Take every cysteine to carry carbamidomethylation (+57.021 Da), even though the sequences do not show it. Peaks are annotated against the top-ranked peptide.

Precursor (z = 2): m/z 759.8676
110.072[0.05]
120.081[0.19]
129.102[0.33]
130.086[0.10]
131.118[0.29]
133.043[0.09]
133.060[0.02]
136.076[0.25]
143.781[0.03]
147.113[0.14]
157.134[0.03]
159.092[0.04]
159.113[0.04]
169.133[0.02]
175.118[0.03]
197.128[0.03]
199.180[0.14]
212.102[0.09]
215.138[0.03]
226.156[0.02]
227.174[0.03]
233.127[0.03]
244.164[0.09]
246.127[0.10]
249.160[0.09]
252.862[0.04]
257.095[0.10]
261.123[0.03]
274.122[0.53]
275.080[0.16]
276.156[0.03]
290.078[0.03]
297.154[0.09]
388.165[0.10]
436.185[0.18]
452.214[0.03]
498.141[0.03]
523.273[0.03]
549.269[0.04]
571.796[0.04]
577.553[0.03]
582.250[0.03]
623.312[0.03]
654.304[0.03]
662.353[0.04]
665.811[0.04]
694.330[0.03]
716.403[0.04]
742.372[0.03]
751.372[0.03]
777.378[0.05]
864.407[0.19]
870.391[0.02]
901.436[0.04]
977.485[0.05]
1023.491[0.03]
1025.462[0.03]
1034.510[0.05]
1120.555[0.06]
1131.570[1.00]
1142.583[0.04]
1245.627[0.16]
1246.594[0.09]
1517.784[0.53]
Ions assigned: 147.11 = y1 +K, 276.16 = y2 +E, 436.19 = y3 +C, 549.27 = y4 +I, 662.35 = y5 +L, 777.38 = y6 +D, 864.41 = y7 +S, 977.49 = y8 +L, 1034.51 = y9 +G, 1131.57 = y10 +P, 1245.63 = y11 +N, 623.31 = y11++, 274.12 = b2 +LC, 388.17 = b3 +N, 129.10 = y1-H2O, 130.09 = y1-NH3, 246.13 = a2, 199.18 = int LI-CO, 212.10 = int NP, 227.17 = int LI, 275.08 = int CN, 290.08 = int CE, 133.04 = C(cam) immonium
Rank 1: LCNPGLSDLICEK
Est. probability: 99%
Modified residues: only the fixed ones
Molecular formula: C63H107N17O22S2
Theoretical neutral mass: 1517.7218 Da
Intensity explained: 57%
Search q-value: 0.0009
Protein: Alpha-1,4 glucan phosphorylase (NEMVEDRAFT_v1g246875, A7SR65)
Location: 481-493
Taxon: Nematostella vectensis
Termini: one end was not made by the enzyme

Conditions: The sample was sourced from Nematostella vectensis. The proteins had been digested by trypsin. MS used: Q Exactive. Charge deconvolution was applied to those fragments whose charge was readable.